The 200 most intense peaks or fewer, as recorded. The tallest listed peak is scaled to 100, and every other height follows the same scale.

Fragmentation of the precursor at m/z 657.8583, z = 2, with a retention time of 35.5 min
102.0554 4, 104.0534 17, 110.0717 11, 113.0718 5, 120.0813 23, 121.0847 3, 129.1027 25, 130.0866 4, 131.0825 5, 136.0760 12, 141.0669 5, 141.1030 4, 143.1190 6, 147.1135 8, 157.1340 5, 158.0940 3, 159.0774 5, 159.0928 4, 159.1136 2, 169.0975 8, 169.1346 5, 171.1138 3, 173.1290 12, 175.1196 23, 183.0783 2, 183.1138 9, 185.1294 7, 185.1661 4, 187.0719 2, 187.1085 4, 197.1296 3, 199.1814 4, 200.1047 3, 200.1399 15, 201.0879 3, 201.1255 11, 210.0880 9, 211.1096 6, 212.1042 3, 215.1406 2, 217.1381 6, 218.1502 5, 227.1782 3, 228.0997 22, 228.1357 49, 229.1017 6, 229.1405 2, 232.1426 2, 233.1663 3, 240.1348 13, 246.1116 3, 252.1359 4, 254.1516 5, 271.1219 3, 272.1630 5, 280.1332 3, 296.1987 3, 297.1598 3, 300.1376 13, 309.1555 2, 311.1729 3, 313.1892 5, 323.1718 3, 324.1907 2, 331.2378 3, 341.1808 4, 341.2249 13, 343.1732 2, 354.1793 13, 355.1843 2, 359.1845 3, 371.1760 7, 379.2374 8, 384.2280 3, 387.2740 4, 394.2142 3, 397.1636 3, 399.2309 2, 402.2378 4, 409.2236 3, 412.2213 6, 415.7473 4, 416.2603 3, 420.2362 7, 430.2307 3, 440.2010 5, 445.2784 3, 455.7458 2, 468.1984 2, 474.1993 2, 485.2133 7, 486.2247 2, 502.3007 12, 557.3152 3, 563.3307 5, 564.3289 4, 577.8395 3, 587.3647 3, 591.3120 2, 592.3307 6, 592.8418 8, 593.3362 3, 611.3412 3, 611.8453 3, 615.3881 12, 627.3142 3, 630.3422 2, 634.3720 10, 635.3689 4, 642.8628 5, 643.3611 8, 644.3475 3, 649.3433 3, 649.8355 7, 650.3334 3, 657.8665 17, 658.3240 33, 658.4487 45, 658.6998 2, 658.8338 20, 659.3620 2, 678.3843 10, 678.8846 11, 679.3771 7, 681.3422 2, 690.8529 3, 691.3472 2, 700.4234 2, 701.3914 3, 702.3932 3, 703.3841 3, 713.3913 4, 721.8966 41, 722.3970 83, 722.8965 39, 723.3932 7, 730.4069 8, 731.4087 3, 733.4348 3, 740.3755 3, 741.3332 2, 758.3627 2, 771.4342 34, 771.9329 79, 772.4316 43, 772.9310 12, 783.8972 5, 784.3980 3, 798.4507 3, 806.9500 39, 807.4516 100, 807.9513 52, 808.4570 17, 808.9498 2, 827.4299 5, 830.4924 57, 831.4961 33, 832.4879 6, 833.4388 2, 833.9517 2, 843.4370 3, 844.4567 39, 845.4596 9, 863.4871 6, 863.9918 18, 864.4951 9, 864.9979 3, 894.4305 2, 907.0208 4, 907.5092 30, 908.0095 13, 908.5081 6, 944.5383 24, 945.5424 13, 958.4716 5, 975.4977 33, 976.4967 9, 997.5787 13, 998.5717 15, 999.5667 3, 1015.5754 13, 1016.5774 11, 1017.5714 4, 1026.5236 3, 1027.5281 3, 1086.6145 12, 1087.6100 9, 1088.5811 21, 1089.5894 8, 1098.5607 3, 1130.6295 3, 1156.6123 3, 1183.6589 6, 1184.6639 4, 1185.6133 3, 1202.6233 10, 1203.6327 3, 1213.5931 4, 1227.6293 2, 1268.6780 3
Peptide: MPAANPVAFLAGR
Confidence: 0.99
Next best: none
PTMs: none; Chemical formula: C59H95N17O15S; Monoisotopic mass: 1313.6914 Da; Backbone bonds with an ion: 11 of 12; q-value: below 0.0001; From protein: Holo-[acyl-carrier-protein] synthase (acpS, Q72AT2); Location: 39-51; Taxon: Nitratidesulfovibrio vulgaris; Order not fixed by the main ion series: L10-A11
Assignments:
  830.49 y8
  831.50 y8 isotope
  944.54 y9
  120.08 immonium F
  175.12 y1
  104.05 immonium M
  1015.58 y10
  300.14 b3
  945.54 y9 isotope
  1086.61 y11
  1016.58 y10 isotope
  634.37 y6
  1087.61 y11 isotope
  371.18 b4
  485.21 b5
  592.33 y12++
  1183.66 y12
  563.33 y5
  1184.66 y12 isotope
  415.75 y8++
  733.43 y7
  649.34 parent-NH3++
  416.26 y4
  121.08 immonium F isotope
  158.09 y1-NH3
  468.20 b5-NH3
  681.34 b7
  232.14 y2
  399.23 y4-NH3

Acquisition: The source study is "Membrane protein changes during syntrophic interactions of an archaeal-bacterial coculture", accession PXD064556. Species listed for the study: Nitratidesulfovibrio vulgaris str. Hildenborough and Methanococcus maripaludis S2. Sample details: material: whole cells; medium: CCMA medium, anaerobic, 37 °C; time: stationary phase. Digestion protease: trypsin. Spectra were acquired by HCD fragmentation; the instrument was Orbitrap Exploris 480.